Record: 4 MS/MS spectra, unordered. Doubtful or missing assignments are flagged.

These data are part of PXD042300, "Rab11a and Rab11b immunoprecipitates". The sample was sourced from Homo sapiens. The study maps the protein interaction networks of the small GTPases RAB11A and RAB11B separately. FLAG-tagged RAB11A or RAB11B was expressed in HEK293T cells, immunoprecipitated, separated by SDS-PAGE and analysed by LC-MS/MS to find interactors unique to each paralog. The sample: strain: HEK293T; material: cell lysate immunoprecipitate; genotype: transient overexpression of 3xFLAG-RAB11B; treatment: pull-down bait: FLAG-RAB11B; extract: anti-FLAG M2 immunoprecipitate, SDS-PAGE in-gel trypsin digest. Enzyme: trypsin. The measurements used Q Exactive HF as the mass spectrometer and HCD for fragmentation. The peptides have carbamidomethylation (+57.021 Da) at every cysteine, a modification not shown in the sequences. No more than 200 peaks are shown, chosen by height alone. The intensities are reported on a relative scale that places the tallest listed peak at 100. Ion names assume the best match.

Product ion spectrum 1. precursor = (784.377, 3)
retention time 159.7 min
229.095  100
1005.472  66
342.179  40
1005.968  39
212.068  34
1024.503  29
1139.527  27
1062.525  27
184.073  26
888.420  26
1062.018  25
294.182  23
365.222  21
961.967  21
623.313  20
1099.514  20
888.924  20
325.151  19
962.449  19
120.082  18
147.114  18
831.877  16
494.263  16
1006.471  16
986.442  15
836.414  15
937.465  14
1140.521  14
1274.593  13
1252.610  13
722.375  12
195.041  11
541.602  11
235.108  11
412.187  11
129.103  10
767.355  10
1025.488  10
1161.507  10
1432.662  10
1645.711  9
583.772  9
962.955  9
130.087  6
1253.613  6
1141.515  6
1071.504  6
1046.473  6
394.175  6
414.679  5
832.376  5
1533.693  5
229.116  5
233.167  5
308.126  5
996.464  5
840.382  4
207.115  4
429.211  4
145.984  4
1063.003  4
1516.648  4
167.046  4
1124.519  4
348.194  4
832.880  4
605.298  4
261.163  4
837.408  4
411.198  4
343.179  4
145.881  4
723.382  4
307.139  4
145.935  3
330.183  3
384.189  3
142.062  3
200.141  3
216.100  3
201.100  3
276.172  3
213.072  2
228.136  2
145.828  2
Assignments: y1 +K = 147.114, y2 +F = 294.182, y3 +A = 365.222, y4 +E = 494.263, y5 +E = 623.313, y6 +V = 722.375, y7 +N = 836.414, y8 +T = 937.465, y9 +S = 1024.503, y10 +D(na) = 1161.507, y11 +L = 1274.593, y13 +SA = 1432.662, y14 +T = 1533.693, y14++ = 767.355, y15++ +E = 831.877, y16++ +I = 888.420, y17++ +F = 961.967, y18++ +S = 1005.472, y19++ +L = 1062.018, b2 +NN = 229.095, b3 +L = 342.179, b4 +S = 429.211, y1-H2O = 129.103, y1-NH3 = 130.087, y2-H2O = 276.172, y3-NH3 = 348.194, y5-H2O = 605.298, y15-NH3 = 1645.711, y18-H2O++ = 996.464, b2-NH3 = 212.068, b3-NH3 = 325.151, b4-H2O = 411.198, b4-NH3 = 412.187, a2 = 201.100, internal NL-CO = 200.141, internal SF-CO = 207.115, internal TN = 216.100, internal NL = 228.136, internal FI-CO = 233.167, internal SF = 235.108, internal FI = 261.163, imm F = 120.082, b2-NH3 isotope = 213.072, b3 isotope = 343.179, y6 isotope = 723.382, y15++ isotope = 832.376, y15++ 2nd isotope = 832.880, y16++ isotope = 888.924, y18++ isotope = 1005.968, y18++ 2nd isotope = 1006.471, y19++ isotope = 1062.525
Call: NNLSFIETSALDSTNVEEAFK plus a sodium ion in place of a proton (+21.982 Da), site not determined
Probability correct: 0.90

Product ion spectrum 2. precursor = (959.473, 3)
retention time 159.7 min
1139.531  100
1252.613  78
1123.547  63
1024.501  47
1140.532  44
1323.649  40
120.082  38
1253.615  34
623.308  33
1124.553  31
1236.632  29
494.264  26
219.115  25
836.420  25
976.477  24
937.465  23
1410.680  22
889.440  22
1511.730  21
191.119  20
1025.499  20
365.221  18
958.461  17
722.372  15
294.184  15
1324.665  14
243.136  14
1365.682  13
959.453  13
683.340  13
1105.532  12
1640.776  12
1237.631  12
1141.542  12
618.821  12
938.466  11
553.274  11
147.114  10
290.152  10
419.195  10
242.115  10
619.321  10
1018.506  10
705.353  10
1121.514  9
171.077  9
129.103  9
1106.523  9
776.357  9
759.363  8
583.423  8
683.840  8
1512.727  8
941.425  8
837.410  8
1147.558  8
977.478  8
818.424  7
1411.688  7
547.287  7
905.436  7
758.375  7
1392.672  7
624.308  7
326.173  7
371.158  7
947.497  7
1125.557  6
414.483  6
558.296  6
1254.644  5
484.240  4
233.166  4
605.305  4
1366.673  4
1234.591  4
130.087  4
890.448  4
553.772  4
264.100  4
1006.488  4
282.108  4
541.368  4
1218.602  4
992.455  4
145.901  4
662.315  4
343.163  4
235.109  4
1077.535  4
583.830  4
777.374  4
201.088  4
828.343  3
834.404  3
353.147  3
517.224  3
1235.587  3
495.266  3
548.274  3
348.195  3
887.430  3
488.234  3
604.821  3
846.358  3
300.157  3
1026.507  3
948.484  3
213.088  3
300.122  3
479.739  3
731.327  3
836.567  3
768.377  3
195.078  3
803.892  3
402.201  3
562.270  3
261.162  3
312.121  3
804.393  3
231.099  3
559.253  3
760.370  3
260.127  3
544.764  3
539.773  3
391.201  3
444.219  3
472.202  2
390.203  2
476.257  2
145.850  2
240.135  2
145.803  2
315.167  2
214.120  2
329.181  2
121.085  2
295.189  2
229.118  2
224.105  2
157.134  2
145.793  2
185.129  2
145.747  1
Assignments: y1 +K = 147.114, y2 +F = 294.184, y3 +A = 365.221, y4 +E = 494.264, y5 +E = 623.308, y6 +V = 722.372, y7 +N = 836.420, y8 +T = 937.465, y9 +S = 1024.501, y10 +D = 1139.531, y11 +L = 1252.613, y12 +A = 1323.649, y13 +S = 1410.680, y14 +T = 1511.730, y15 +E = 1640.776, b2 +AF = 219.115, b3 +A = 290.152, b4 +E = 419.195, b5 +K = 547.287, b6 +N(deam) = 662.315, b7 +N = 776.357, b8 +L = 889.440, b9 +S = 976.477, b10 +F = 1123.547, b10++ = 562.270, b11 +I = 1236.632, b11++ = 618.821, b12 +E = 1365.682, b12++ = 683.340, b14++ +TS = 777.374, y1-H2O = 129.103, y1-NH3 = 130.087, y3-NH3 = 348.195, y4-H2O = 476.257, y6-NH3 = 705.353, y9-H2O = 1006.488, y10-H2O = 1121.514, y11-H2O = 1234.591, y13-H2O = 1392.672, b9-H2O++ = 479.739, b10-H2O = 1105.532, b10-H2O++ = 553.274, b14-H2O++ = 768.377, b15-H2O++ = 803.892, a2 = 191.119, a4 = 391.201, a9 = 948.484, internal AL-CO = 157.134, internal AL = 185.129, internal AE = 201.088, internal ET-H2O = 213.088, internal NV = 214.120, internal LD = 229.118, internal ET = 231.099, internal FI-CO = 233.166, internal SF = 235.109, internal TSA-H2O = 242.115, internal IE = 243.136, internal TSA = 260.127, internal FI = 261.162, internal ALD = 300.157, internal NLS = 315.167, internal AEK = 329.181, internal N(deam)NL = 343.163, internal FIE = 390.203, internal STNV = 402.201, imm F = 120.082, imm F isotope = 121.085, y2 isotope = 295.189, y4 isotope = 495.266, b10-H2O++ isotope = 553.772, b11++ isotope = 619.321, y5 isotope = 624.308, b12++ isotope = 683.840, b15-H2O++ isotope = 804.393, b8 isotope = 890.448, y8 isotope = 938.466, b9 isotope = 977.478, y9 isotope = 1025.499, y9 2nd isotope = 1026.507, b10 isotope = 1124.553, b10 2nd isotope = 1125.557, y10 isotope = 1140.532, y10 2nd isotope = 1141.542, y11-H2O isotope = 1235.587, b11 isotope = 1237.631, y11 isotope = 1253.615, b12 isotope = 1366.673, y13 isotope = 1411.688, y14 isotope = 1512.727
Call: AFAEKN(deam)NLSFIETSALDSTNVEEAFK
Probability correct: 0.85
Other contenders: AFAEKNN(deam)LSFIETSALDSTNVEEAFK 0.10

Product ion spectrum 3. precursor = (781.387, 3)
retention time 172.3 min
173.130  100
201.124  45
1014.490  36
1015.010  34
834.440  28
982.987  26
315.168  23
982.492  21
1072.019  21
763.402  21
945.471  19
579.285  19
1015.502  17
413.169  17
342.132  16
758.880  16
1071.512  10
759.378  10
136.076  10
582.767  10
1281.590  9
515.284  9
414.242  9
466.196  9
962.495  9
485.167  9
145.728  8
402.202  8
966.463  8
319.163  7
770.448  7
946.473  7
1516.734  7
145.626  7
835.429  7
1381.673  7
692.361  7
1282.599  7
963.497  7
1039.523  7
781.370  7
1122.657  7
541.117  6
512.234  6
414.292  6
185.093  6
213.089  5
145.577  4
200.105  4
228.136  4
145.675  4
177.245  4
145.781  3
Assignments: none made
Call: no confident match

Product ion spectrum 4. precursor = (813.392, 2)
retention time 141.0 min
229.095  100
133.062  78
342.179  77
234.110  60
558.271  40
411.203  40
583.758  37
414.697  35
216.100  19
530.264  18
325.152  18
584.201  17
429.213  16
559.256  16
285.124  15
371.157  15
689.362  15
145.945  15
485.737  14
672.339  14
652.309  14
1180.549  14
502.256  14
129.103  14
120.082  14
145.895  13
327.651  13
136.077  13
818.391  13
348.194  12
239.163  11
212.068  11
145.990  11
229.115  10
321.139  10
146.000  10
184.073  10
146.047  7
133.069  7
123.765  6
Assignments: y1 +N = 133.062, y2 +T = 234.110, y3 +S = 321.139, b2 +NN = 229.095, b3 +L = 342.179, b4 +S = 429.213, b6 +FI = 689.362, y2-H2O = 216.100, y11-NH3 = 1180.549, b2-NH3 = 212.068, b3-NH3 = 325.152, b4-H2O = 411.203, b5-H2O = 558.271, b5-NH3 = 559.256, b6-NH3 = 672.339, internal LSF = 348.194, imm F = 120.082
Call: NNLSFIETSALDSTN
Probability correct: 0.99